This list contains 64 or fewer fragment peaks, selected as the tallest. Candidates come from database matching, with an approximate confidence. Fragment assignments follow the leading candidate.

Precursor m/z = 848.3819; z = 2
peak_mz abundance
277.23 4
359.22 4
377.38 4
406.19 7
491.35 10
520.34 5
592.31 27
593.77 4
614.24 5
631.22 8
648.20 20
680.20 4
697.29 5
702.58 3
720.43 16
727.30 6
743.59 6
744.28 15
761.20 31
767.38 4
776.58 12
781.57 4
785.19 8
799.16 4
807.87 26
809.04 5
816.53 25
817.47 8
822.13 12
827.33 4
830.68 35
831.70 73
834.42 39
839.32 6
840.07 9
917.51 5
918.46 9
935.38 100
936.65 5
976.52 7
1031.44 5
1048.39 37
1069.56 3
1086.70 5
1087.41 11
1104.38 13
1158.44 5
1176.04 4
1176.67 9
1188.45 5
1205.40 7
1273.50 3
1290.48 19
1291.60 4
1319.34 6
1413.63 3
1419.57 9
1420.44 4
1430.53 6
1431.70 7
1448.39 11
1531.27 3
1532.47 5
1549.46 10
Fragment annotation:
- y3-H2O, 359.22
- y3, 377.38
- b3, 406.19
- y4, 491.35
- y5, 592.31
- b5-NH3, 631.22
- b5, 648.20
- y6, 720.43
- b6-NH3, 744.28
- b6, 761.20
- y7, 834.42
- p-H2O²⁺, 839.32
- y8-NH3, 918.46
- y8, 935.38
- b8, 976.52
- y9-NH3, 1031.44
- y9, 1048.39
- b9-NH3, 1087.41
- b9, 1104.38
- y10-H2O, 1158.44
- y10, 1176.67
- b10-NH3, 1188.45
- b10, 1205.40
- y11-NH3, 1273.50
- y11, 1290.48
- y11 M+1, 1291.60
- b11, 1319.34
- y12, 1419.57
- y12 M+1, 1420.44
- b12-H2O, 1430.53
- b12-NH3, 1431.70
- b12, 1448.39
- b13-NH3, 1532.47
- b13, 1549.46
ID: M(ox)EENQITNQTNETK (prob. 0.99)
Calculated monoisotopic mass: 1694.7417 Da | Mass error: +4.4 ppm | Matched intensity: 62% | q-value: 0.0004 | Protein match: Protein translocase subunit SecE (secE, A0A136WBT2) | Residues: 1-14 | Organism: Anaerotignum neopropionicum | Precursor neutral mass: 1694.749 Da | Order taken from the database: M1-E2

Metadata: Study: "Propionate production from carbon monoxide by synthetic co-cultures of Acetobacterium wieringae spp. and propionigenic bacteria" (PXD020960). Species in the dataset: Acetobacterium wieringae and Anaerotignum neopropionicum DSM 3847. Enzyme used for proteolysis: trypsin. MS2 spectra: CID, acquired on LTQ Orbitrap. Expect fragment mass errors of up to 0.5 m/z.